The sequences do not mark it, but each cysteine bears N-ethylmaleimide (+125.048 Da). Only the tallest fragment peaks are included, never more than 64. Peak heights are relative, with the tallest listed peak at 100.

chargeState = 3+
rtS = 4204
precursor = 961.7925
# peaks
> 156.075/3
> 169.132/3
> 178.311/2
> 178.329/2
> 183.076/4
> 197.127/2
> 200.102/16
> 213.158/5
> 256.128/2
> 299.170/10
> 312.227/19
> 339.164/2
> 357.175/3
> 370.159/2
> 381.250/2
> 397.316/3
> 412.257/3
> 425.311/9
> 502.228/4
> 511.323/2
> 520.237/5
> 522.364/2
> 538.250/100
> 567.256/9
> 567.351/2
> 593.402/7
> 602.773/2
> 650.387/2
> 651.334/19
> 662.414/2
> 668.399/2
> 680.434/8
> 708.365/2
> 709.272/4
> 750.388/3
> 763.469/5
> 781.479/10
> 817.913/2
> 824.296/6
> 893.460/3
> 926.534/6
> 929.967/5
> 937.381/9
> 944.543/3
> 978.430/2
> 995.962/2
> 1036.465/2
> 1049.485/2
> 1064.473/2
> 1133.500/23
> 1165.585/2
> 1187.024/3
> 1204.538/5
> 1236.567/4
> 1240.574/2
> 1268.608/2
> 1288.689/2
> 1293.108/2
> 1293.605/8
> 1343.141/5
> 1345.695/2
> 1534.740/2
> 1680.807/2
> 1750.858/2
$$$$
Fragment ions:
156.08	y1
709.27	y5
824.30	y6
937.38	y7
1036.47	y8
1133.50	y9
567.26	y9^2+
1204.54	y10
602.77	y10^2+
995.96	y18^2+
1064.47	y19^2+
1187.02	y21^2+
1236.57	y22^2+
1293.11	y23^2+
200.10	b2
299.17	b3
412.26	b4
511.32	b5
893.46	b8
1288.69	b12
1345.70	b13
1750.86	b17
183.08	b2-17
750.39	b15-17^2+
312.23	internal VIV
381.25	internal APVL
Peptide: AQVIVMNHPGQIGNGYAPVLDCH[+15.9949]TAH [0.70] / AQVIVMNHPGQIGNGYAPVLDCHTAH[+15.9949] [0.10] / something else [0.20]
These differ only in where the modification sits.
Precursor neutral mass: 2882.356 Da

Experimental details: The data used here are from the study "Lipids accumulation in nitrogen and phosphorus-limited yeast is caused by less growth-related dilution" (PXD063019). Species listed for the study: Yarrowia lipolytica and Rhodotorula toruloides. Digestion protease: trypsin. Method used for fragmentation: HCD.